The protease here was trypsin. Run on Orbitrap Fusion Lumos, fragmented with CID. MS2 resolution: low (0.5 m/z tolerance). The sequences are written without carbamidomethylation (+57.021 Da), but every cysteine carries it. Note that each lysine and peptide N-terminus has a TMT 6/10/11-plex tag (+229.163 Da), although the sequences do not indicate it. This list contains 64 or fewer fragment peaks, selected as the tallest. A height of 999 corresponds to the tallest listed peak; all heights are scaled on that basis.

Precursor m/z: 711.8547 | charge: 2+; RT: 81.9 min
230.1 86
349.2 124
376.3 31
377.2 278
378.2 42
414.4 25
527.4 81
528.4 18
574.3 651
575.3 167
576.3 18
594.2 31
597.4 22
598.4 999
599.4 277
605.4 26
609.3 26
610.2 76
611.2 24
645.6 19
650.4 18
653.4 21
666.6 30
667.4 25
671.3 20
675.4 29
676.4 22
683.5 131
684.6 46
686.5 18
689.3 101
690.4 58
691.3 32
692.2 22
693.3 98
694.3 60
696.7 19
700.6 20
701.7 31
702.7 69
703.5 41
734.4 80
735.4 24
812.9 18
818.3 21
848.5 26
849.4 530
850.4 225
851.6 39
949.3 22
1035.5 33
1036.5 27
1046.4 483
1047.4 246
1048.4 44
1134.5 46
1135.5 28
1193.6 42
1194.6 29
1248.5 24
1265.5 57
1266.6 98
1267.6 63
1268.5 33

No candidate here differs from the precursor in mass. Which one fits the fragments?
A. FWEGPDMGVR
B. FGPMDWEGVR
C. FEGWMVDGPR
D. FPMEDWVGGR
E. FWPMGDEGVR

The answer is D, FPMEDWVGGR.

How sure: 0.99
Matched peaks: y5+ (574.3), y6+ (689.3), y9+ (1046.4), b1+ (377.2), b3+ (605.4), b4+ (734.4), b5+ (849.4), b6+ (1035.5), b7+ (1134.5), b9+ (1248.5), y6-H2O+ (671.3), a1+ (349.2), b1+ iso1 (378.2), y5+ iso1 (575.3), y6+ iso1 (690.4), b4+ iso1 (735.4), b5+ iso1 (850.4), b6+ iso1 (1036.5), y9+ iso1 (1047.4), b7+ iso1 (1135.5)